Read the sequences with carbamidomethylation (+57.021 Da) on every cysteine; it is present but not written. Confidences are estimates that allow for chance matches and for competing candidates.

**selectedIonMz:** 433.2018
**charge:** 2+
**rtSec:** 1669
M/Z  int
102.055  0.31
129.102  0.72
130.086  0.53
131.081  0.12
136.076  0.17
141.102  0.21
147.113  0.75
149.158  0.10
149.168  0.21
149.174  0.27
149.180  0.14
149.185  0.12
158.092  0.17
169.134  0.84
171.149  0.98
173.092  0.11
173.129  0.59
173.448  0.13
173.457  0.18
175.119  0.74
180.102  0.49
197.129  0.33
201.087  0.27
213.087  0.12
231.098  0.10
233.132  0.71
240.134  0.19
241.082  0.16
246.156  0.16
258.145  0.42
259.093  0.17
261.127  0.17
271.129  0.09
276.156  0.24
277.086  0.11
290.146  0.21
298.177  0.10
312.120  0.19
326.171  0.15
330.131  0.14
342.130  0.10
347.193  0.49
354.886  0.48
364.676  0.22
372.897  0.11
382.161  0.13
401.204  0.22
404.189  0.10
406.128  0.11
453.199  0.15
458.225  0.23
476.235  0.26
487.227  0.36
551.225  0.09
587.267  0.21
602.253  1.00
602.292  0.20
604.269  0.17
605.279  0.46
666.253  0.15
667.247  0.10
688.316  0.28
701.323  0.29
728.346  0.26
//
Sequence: M[Oxidation]IEEAEK
Conf.: fair
Other contenders: LM[Oxidation]EEAEK (speculative)
Different peptides fit this precursor.
Fragment matches for the leading candidate: 147.113: y1 | 129.102: y1-H2O | 233.132: a2 | 130.086: y1-NH3 | 347.193: y3 | 605.279: y5 | 258.145: y2-H2O | 197.129: b2-CH4SO | 102.055: immonium E | 476.235: y4 | 276.156: y2 | 458.225: y4-H2O | 401.204: p-CH4SO(2+) | 587.267: y5-H2O | 312.120: internal EEA-H2O | 261.127: b2 | 326.171: b3-CH4SO | 330.131: internal EEA

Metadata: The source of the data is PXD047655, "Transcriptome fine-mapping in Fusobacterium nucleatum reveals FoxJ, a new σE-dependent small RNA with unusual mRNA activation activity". Source organism: Fusobacterium nucleatum subsp. nucleatum ATCC 23726. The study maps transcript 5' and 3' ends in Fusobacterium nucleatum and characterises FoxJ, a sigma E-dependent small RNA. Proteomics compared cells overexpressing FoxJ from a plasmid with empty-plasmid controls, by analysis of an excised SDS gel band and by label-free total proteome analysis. Sample conditions: strain: ATCC 23726; material: cells; genome: NZ_CP028109.1. For digestion, trypsin was used. Spectra were recorded on Orbitrap Fusion using HCD fragmentation.